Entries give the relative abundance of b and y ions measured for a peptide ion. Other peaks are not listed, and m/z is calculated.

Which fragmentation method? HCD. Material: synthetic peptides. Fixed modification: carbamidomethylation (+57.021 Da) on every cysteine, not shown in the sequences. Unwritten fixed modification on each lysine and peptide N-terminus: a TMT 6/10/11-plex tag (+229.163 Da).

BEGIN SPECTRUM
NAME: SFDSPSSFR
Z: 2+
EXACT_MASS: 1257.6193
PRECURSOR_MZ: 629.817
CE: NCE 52
# Mass;norm. int.;annotation
579.298;100;b3
175.119;68;y1
317.202;33;b1
666.330;28;b4
680.336;21;y6
464.271;20;b2
322.187;10;y2
593.304;9;y5
409.219;6;y3
496.251;3;y4
763.382;2;b5
795.363;2;y7
850.414;2;b6
END SPECTRUM

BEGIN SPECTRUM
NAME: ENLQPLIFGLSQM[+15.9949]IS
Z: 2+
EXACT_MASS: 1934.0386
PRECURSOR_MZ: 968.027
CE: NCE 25
# Mass;norm. int.;annotation
714.398;100;b4
1037.619;82;b7
898.434;33;y8
366.169;30;y3
1184.688;30;b8
581.260;24;y5
924.535;21;b6
1221.655;21;y11
1354.793;18;b10
586.340;12;b3
751.365;9;y7
1241.709;6;b9
1441.825;6;b11
END SPECTRUM

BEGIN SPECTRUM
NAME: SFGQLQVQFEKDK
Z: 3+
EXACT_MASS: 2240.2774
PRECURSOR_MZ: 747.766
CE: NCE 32
# Mass;norm. int.;annotation
376.276;100;y1
649.351;57;b4
933.512;51;b12²⁺
424.784;41;y3²⁺
317.202;32;b1
890.493;32;b6
762.435;30;b5
562.839;27;y5²⁺
626.869;27;y6²⁺
676.403;27;y7²⁺
491.303;22;y2
464.271;19;b2
740.432;19;y8²⁺
889.514;19;y11²⁺
796.974;16;y9²⁺
963.048;16;y12²⁺
989.562;16;b7
489.305;14;y4²⁺
521.292;14;b3
1124.672;14;y5
848.561;11;y3
875.998;11;b11²⁺
977.603;11;y4
1252.730;11;y6
1117.620;8;b8
861.004;5;y10²⁺
1351.799;5;y7
1393.731;5;b10
END SPECTRUM

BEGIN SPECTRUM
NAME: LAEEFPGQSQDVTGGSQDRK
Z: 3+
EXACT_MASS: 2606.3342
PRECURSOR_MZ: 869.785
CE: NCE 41
# Mass;norm. int.;annotation
672.377;100;b4
819.445;59;b5
543.334;50;b3
343.254;48;b1
414.291;33;b2
588.830;28;y9²⁺
376.276;27;y1
532.377;27;y2
266.692;24;y2²⁺
1077.585;14;y8
976.537;12;y7
894.956;11;y15²⁺
1176.653;11;y9
973.519;8;b7
539.296;5;y8²⁺
1291.680;5;y10
488.772;4;y7²⁺
753.889;4;y12²⁺
919.516;4;y6
1101.578;4;b8
846.429;3;y14²⁺
1431.695;3;b11
1506.771;3;y12
431.751;2;y5²⁺
460.262;2;y6²⁺
647.404;2;y3
862.494;2;y5
916.498;2;b6
968.490;2;y16²⁺
775.462;1;y4
1188.610;1;b9
1419.739;1;y11
END SPECTRUM

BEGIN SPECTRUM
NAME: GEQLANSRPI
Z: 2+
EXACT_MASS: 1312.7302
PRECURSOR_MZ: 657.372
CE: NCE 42
# Mass;norm. int.;annotation
657.368;100;y6
229.155;36;y2
544.293;32;b3
543.299;20;b8²⁺
728.414;18;b5
416.234;15;b2
842.457;10;b6
929.489;7;b7
287.192;7;b1
898.510;6;y8
472.288;4;y4
770.452;3;y7
586.331;3;y5
591.825;3;b9²⁺
1085.590;3;b8
385.256;2;y3
1027.553;2;y9
514.280;1;y9²⁺
END SPECTRUM

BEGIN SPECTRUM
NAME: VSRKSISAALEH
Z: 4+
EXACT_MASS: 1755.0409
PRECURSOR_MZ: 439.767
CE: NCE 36
# Mass;norm. int.;annotation
156.077;100;y1
679.930;49;b9²⁺
453.622;48;b9³⁺
534.331;35;b11³⁺
644.411;29;b8²⁺
491.317;28;b10³⁺
429.943;16;b8³⁺
736.472;8;b10²⁺
608.893;7;b7²⁺
285.119;5;y2
406.264;5;b7³⁺
329.239;3;b1
286.690;2;b3²⁺
339.559;2;b5³⁺
398.203;2;y3
469.241;2;y4
627.310;2;y6
416.271;1;b2
END SPECTRUM

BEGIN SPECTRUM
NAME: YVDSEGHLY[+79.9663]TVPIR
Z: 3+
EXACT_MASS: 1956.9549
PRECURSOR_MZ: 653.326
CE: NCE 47
# Mass;norm. int.;annotation
175.119;100;y1
607.329;86;b3
385.256;72;y3
393.234;66;b1
880.425;51;b6
823.404;29;b5
492.302;27;b2
694.361;24;b4
509.246;19;b7²⁺
828.402;18;y6
585.372;17;y5
484.324;14;y4
941.486;12;y7
288.203;8;y2
565.788;3;b8²⁺
687.302;3;b9²⁺
539.776;2;y8²⁺
1017.484;1;b7
1135.566;1;y9
END SPECTRUM

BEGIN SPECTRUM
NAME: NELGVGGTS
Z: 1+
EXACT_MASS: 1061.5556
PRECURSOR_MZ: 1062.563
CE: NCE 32
# Mass;norm. int.;annotation
643.361;100;b4
473.256;83;b2
742.430;71;b5
586.340;63;b3
799.451;31;b6
856.473;24;b7
344.213;22;b1
957.520;20;b8
590.314;2;y7
477.230;1;y6
END SPECTRUM

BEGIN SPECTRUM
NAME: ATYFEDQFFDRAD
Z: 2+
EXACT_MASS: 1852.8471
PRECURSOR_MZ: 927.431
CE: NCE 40
# Mass;norm. int.;annotation
361.183;100;y3
301.207;58;b1
956.456;56;b6
898.405;53;y7
565.318;48;b3
402.255;46;b2
712.387;30;b4
841.429;29;b5
1084.515;19;b7
770.347;9;y6
1013.432;9;y8
476.210;8;y4
623.278;7;y5
1289.543;7;y10
205.082;5;y2
1231.583;5;b8
1452.607;5;y11
825.393;4;b11²⁺
1142.475;4;y9
1493.679;4;b10
1553.654;4;y12
134.045;2;y1
END SPECTRUM

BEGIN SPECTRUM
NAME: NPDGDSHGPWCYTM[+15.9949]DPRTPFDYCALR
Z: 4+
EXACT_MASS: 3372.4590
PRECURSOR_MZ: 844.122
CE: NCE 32
# Mass;norm. int.;annotation
698.346;100;y11²⁺
989.898;16;b15²⁺
728.341;8;b5
682.334;7;y5
505.230;5;b8²⁺
815.373;5;b6
952.432;5;b7
344.213;4;b1
556.293;4;b3
726.812;4;b11²⁺
476.720;3;b7²⁺
808.344;3;b12²⁺
1009.454;3;b8
1041.482;3;y8
175.119;2;y1
646.797;2;b10²⁺
882.716;2;y21³⁺
1211.524;2;y19²⁺
1142.530;1;y9
1395.684;1;y11
END SPECTRUM

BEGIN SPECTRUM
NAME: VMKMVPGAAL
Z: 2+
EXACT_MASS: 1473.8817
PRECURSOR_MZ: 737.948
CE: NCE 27
# Mass;norm. int.;annotation
524.327;100;b5²⁺
428.250;67;y5
672.401;65;b9²⁺
636.882;58;b8²⁺
1047.646;37;b5
601.364;13;b7²⁺
948.578;7;b4
329.239;6;b1
572.853;4;b6²⁺
1146.658;4;y9
527.319;3;y6
203.139;2;y2
460.279;2;b2
817.537;2;b3
1015.617;2;y8
END SPECTRUM

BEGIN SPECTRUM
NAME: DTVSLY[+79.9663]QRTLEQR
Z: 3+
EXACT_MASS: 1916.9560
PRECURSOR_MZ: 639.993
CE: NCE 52
# Mass;norm. int.;annotation
446.245;100;b2
175.119;93;y1
345.197;86;b1
303.178;84;y2
545.304;64;y4
632.345;60;b4
646.352;19;y5
432.220;13;y3
745.429;11;b5
636.813;3;b8²⁺
988.459;2;b6
401.730;1;y6²⁺
END SPECTRUM

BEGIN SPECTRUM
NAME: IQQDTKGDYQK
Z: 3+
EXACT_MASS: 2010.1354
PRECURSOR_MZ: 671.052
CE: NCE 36
# Mass;norm. int.;annotation
649.379;100;y7²⁺
672.880;80;b8²⁺
667.398;60;y3
714.398;50;b4
376.276;40;y1
343.254;30;b1
834.951;30;y10²⁺
471.313;10;b2
504.334;10;y2
586.856;10;b6²⁺
END SPECTRUM

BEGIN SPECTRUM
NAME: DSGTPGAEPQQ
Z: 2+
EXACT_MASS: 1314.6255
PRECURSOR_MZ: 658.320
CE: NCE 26
# Mass;norm. int.;annotation
944.452;100;b8
372.188;46;y3
590.298;19;b4
815.410;12;b7
726.342;11;y7
1169.564;9;b10
147.076;6;y1
744.373;3;b6
275.135;2;y2
501.230;1;y4
END SPECTRUM